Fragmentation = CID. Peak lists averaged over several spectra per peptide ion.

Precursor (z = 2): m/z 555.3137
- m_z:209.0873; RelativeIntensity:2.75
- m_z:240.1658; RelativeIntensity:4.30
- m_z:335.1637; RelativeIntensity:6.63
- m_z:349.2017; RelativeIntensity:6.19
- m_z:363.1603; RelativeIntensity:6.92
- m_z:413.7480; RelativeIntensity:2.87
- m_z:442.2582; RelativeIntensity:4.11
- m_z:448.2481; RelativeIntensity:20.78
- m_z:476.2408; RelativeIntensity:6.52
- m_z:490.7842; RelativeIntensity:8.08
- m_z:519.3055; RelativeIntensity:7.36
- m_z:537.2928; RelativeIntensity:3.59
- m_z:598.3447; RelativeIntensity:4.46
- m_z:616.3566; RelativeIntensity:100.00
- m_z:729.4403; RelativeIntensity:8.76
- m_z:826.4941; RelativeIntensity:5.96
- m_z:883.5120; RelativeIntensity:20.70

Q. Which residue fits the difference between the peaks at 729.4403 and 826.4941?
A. Gap: 97.0538 | Match: proline (P) | Residue mass: 97.0528

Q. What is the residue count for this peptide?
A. It contains 11 residues.

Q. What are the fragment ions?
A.
- 349.2017: y3 +TTK
- 519.3055: y5 +GI
- 616.3566: y6 +P
- 729.4403: y7 +L
- 826.4941: y8 +P
- 413.7480: y8²⁺
- 883.5120: y9 +G
- 442.2582: y9²⁺
- 490.7842: y10²⁺ +P
- 598.3447: y6-H2O
- 209.0873: b2-H2O
- 363.1603: b4-H2O
- 476.2408: b5-H2O

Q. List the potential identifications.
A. {"EPGPLPGITTK": "very high, 99%"}

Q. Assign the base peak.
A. Peak m/z 616.3566 -> y6: the last 6 residues (PGITTK), charge 1+.

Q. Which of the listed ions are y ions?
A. y3, y5, y6, y7, y8, y9 and y10.

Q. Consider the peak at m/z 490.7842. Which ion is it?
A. It is y10²⁺ at m/z 490.7842: the last 10 residues (PGPLPGITTK), charge 2+.